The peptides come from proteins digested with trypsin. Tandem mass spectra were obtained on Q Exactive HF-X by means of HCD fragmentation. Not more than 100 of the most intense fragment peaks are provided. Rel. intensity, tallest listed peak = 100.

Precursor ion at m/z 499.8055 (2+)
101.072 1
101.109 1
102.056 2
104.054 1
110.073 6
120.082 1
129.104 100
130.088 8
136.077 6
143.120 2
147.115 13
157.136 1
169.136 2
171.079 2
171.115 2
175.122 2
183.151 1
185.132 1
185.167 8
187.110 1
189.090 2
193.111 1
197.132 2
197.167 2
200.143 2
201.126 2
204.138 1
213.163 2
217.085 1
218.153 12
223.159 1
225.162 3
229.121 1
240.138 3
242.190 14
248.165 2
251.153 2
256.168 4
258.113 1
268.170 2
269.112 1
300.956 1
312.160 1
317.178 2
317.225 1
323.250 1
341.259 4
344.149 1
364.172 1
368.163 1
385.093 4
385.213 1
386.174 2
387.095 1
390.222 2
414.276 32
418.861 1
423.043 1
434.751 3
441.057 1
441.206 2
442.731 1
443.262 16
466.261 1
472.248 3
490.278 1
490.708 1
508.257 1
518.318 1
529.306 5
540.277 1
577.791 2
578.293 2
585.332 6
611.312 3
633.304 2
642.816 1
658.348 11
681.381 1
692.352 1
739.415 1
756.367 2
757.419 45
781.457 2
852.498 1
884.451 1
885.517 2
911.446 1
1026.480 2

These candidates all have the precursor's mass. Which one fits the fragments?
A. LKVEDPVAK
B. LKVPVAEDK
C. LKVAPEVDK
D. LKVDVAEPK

Answer: A

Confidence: very high, 99%
Peak assignments: immonium K at 101.109, immonium E at 102.056, y1-H2O at 129.104, y1-NH3 at 130.088, internal-VA-CO at 143.120, y1 at 147.115, internal-PV-CO at 169.136, internal-VA at 171.115, internal-PV at 197.132, y2-H2O at 200.143, y2-NH3 at 201.126, y2 at 218.153, b2-NH3 at 225.162, internal-VE at 229.121, b2 at 242.190, internal-PVA at 268.170, internal-DPV at 312.160, y3 at 317.225, b3-H2O at 323.250, b3 at 341.259, internal-VED at 344.149, y4 at 414.276, y8-NH3(2+) at 434.751, internal-VEDP at 441.206, y8(2+) at 443.262, internal-KVED at 472.248, y5 at 529.306, b5 at 585.332, y6 at 658.348, y7-H2O at 739.415, y7 at 757.419, b7 at 781.457, b8 at 852.498, y8 at 885.517